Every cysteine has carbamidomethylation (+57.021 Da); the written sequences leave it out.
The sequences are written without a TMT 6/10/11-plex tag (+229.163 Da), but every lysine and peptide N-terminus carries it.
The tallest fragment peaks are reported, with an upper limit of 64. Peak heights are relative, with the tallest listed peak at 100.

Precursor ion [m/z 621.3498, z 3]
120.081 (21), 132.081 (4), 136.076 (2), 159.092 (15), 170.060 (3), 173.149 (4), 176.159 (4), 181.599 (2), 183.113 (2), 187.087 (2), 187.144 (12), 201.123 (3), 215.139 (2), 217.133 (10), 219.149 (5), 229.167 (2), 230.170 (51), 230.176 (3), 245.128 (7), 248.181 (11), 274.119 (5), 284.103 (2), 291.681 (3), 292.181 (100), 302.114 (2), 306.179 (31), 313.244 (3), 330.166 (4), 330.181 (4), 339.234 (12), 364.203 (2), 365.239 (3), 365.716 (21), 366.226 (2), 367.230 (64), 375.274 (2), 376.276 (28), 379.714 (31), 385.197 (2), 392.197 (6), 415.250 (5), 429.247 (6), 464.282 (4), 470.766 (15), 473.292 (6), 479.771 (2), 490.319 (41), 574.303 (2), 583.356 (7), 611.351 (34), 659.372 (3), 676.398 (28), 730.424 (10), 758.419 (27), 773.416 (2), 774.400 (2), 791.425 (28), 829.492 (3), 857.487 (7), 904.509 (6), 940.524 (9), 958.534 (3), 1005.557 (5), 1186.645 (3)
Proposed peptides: {"HPFFVTIDWNK": "99%"}
Modifications: only the fixed ones
Chemical formula: C85[13C]8H134N18[15N]2O20
Share of listed intensity explained: 74%
Cleavages seen: 10 of 10
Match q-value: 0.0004
Precursor neutral mass: 1861.028 Da
Peak annotations: 120.081 = F immonium, 159.092 = W immonium, 183.113 = int. VT-H2O, 187.144 = int. TI-CO, 201.123 = int. VT, 215.139 = int. TI, 217.133 = int. PF-CO, 230.170 = whole tag, 245.128 = int. PF, 274.119 = int. DW-CO, 302.114 = int. DW, 306.179 = b3²⁺, 330.166 = int. TID, 339.234 = a1, 367.230 = b1, 376.276 = y1, 379.714 = b4²⁺, 392.197 = int. PFF, 429.247 = b5²⁺, 464.282 = b2, 470.766 = b6-H2O²⁺, 473.292 = y2-NH3, 479.771 = b6²⁺, 490.319 = y2, 583.356 = a3, 611.351 = b3, 659.372 = y3-NH3, 676.398 = y3, 730.424 = a4, 758.419 = b4, 773.416 = y4-H2O, 774.400 = y4-NH3, 791.425 = y4, 829.492 = a5, 857.487 = b5, 904.509 = y5, 940.524 = b6-H2O, 958.534 = b6, 1005.557 = y6, 1186.645 = b8

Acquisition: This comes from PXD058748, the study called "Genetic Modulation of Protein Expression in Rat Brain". The sample derives from Rattus norvegicus. Protein cleavage by trypsin. These are HCD spectra acquired on Orbitrap Fusion.